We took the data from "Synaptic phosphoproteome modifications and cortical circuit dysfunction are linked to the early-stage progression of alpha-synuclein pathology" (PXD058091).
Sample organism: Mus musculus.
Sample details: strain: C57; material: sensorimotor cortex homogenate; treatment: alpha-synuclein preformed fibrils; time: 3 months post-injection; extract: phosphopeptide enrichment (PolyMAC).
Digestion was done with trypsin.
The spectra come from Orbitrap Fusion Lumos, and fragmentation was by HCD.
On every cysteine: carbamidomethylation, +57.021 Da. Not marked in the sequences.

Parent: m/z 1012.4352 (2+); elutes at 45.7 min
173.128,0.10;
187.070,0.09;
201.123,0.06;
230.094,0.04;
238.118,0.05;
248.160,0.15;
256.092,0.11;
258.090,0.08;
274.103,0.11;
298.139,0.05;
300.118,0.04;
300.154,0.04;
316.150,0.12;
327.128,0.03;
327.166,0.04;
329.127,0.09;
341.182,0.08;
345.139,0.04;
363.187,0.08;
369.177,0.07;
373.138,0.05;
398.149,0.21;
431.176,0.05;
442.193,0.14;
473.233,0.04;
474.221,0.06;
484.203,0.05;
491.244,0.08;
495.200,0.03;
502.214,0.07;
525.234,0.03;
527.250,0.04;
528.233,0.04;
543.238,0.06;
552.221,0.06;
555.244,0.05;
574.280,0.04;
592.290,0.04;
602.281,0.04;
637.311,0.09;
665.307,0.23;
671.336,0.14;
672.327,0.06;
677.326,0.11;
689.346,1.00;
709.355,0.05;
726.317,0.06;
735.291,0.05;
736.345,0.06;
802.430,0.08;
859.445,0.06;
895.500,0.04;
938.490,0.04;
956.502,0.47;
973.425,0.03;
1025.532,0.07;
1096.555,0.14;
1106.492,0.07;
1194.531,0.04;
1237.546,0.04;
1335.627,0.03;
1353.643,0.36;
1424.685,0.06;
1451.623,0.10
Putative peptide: ADSLDAPCAS(+79.97)PGLPTQDTK
Confidence: 0.99
Formula: C80H131N22O35PS | Mass error: -2.3 ppm | Intensity explained: 78% | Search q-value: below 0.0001 | Neutral mass: 2022.856 Da
Fragment annotation: 173.13 = internal-SL-CO | 187.07 = b2 | 201.12 = internal-SL | 230.09 = internal-PC-CO | 248.16 = y2 | 256.09 = b3-H2O | 258.09 = internal-PC | 274.10 = b3 | 298.14 = internal-DSL-H2O | 300.15 = internal-LDA | 316.15 = internal-DSL | 327.13 = internal-TQD-H2O | 327.17 = internal-PTQ | 329.13 = internal-APC | 345.14 = internal-TQD | 363.19 = y3 | 369.18 = b4-H2O | 431.18 = internal-DSLD | 442.19 = internal-PTQD | 473.23 = y4-H2O | 474.22 = y4-NH3 | 484.20 = b5-H2O | 491.24 = y4 | 502.21 = b5 | 543.24 = internal-PTQDT | 555.24 = b6-H2O | 574.28 = y5-H2O | 592.29 = y5 | 671.34 = y6-H2O | 672.33 = y6-NH3 | 677.33 = y13-H3PO4++ | 689.35 = y6 | 726.32 = y13++ | 802.43 = y7 | 859.45 = y8 | 938.49 = y9-H2O | 956.50 = y9 | 1025.53 = y10-H3PO4 | 1096.56 = y11-H3PO4 | 1194.53 = y11 | 1237.55 = b13-H3PO4 | 1353.64 = y13-H3PO4 | 1424.69 = y14-H3PO4 | 1451.62 = y13